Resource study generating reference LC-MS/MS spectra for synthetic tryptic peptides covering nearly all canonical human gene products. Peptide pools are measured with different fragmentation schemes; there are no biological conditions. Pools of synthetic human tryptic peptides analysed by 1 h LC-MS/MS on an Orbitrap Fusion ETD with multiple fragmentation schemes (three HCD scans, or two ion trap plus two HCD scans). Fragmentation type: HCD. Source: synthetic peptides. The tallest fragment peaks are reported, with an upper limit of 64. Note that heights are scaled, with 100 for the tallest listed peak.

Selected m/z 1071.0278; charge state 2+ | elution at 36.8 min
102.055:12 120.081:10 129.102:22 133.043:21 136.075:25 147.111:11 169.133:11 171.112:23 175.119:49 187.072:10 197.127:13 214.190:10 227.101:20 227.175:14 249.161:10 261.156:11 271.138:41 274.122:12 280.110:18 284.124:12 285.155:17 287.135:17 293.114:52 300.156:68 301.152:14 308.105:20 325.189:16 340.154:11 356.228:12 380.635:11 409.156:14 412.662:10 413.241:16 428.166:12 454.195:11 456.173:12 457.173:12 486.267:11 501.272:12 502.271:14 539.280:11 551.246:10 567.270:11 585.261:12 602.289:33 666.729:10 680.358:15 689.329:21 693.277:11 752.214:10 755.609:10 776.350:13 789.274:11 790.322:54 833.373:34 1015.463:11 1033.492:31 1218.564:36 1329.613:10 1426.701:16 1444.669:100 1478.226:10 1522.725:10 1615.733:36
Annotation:
* 175.12 = y1 +R
* 602.29 = y5
* 689.33 = y6 +S
* 776.35 = y7 +S
* 833.37 = y8 +G
* 1033.49 = y10 +SL
* 1218.56 = y12 +GQ
* 1444.67 = y14 +PE
* 1615.73 = y16 +GN
* 171.11 = b2 +LG
* 300.16 = b3 +E
* 413.24 = b4 +L
* 585.26 = y5-NH3
* 1329.61 = y13-H2O
* 680.36 = b7-NH3
* 1522.73 = b16-NH3
* 187.07 = int(GE)
* 227.10 = int(PE)
* 227.18 = int(LL)
* 284.12 = int(PEG)
* 285.16 = int(LGN)
* 102.06 = Imm-E
Proposed peptide: LGELLGNPEGQSLGSSPSQDR
Confidence in the match: almost certain, 99%
Not ruled out: none
Chemical formula: C88H145N27O35
Measured neutral mass: 2140.041 Da
Residues the ladder does not order: L1-G2, G6-N7, P8-E9, G10-Q11, S12-L13, P17-D20